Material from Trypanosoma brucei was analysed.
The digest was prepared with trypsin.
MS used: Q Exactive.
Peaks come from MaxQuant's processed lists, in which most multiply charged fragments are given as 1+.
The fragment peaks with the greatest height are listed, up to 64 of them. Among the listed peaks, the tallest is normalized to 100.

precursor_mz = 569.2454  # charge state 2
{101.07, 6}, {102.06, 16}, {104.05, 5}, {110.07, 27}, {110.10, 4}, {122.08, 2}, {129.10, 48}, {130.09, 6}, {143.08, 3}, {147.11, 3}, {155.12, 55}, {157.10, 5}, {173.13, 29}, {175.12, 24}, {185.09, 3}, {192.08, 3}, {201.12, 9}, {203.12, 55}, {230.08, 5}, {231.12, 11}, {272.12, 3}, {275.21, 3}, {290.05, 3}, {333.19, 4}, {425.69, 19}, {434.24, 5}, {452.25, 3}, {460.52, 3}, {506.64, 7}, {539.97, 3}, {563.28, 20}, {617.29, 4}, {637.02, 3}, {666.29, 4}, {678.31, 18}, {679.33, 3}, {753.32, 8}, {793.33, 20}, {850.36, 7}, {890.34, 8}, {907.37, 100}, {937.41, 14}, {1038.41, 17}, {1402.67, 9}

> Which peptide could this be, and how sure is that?
VMNDDETASR (confidence 0.99)

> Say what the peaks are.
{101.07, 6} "unassigned", {102.06, 16} "imm(E)", {104.05, 5} "imm(M)", {110.07, 27} "unassigned", {110.10, 4} "unassigned", {122.08, 2} "unassigned", {129.10, 48} "unassigned", {130.09, 6} "unassigned", {143.08, 3} "unassigned", {147.11, 3} "unassigned", {155.12, 55} "unassigned", {157.10, 5} "unassigned", {173.13, 29} "unassigned", {175.12, 24} "y1", {185.09, 3} "unassigned", {192.08, 3} "unassigned", {201.12, 9} "unassigned", {203.12, 55} "a2", {230.08, 5} "int ND", {231.12, 11} "b2", {272.12, 3} "unassigned", {275.21, 3} "unassigned", {290.05, 3} "unassigned", {333.19, 4} "y3", {425.69, 19} "unassigned", {434.24, 5} "y4", {452.25, 3} "unassigned", {460.52, 3} "unassigned", {506.64, 7} "unassigned", {539.97, 3} "unassigned", {563.28, 20} "y5", {617.29, 4} "unassigned", {637.02, 3} "unassigned", {666.29, 4} "unassigned", {678.31, 18} "y6", {679.33, 3} "unassigned", {753.32, 8} "unassigned", {793.33, 20} "y7", {850.36, 7} "unassigned", {890.34, 8} "unassigned", {907.37, 100} "y8", {937.41, 14} "unassigned", {1038.41, 17} "y9", {1402.67, 9} "unassigned"

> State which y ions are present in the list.
y1, y3, y4, y5, y6, y7, y8 and y9.